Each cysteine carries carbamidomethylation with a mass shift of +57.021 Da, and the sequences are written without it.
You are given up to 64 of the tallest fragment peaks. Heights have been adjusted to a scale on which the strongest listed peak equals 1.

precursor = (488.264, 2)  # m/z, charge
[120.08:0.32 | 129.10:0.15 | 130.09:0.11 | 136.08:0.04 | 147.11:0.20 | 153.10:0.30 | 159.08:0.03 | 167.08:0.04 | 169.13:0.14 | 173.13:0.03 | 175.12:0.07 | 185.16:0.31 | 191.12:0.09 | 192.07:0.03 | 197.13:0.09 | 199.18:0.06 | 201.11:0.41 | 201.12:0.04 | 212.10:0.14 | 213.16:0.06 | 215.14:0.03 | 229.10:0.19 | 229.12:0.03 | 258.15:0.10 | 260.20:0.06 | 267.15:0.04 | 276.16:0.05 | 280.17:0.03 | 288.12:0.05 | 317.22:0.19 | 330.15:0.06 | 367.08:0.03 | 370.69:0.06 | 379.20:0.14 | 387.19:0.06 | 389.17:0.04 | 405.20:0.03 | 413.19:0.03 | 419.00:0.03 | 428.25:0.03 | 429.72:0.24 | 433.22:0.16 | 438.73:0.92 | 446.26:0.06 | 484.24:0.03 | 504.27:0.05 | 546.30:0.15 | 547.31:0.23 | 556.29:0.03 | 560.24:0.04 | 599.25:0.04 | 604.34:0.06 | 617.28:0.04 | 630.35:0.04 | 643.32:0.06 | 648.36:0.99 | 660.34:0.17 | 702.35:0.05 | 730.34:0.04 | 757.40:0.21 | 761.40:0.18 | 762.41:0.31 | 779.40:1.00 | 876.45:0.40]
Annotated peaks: 147.11 -> y1 +K | 260.20 -> y2 +L | 317.22 -> y3 +G | 446.26 -> y4 +E | 547.31 -> y5 +T | 648.36 -> y6 +T | 779.40 -> y7 +M | 876.45 -> y8 +P | 438.73 -> y8^2 | 197.13 -> b2 +VP | 129.10 -> y1-H2O | 130.09 -> y1-NH3 | 428.25 -> y4-H2O | 630.35 -> y6-H2O | 429.72 -> y8-H2O^2 | 169.13 -> a2 | 201.11 -> PM-CO internal | 229.10 -> PM internal | 288.12 -> TEG internal | 330.15 -> PMT internal | 389.17 -> TTEG internal | 560.24 -> PMTTE internal
Putative peptide: VPMTTEGLK
Assignment confidence: 0.99
Also possible: none
Elemental formula: C42H74N10O14S | Theoretical neutral mass: 974.5107 Da | Backbone bonds with an ion: 8 of 8 | Order taken from the database: none

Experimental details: For digestion, trypsin was used. Acquisition details: instrument Q Exactive HF, fragmentation HCD.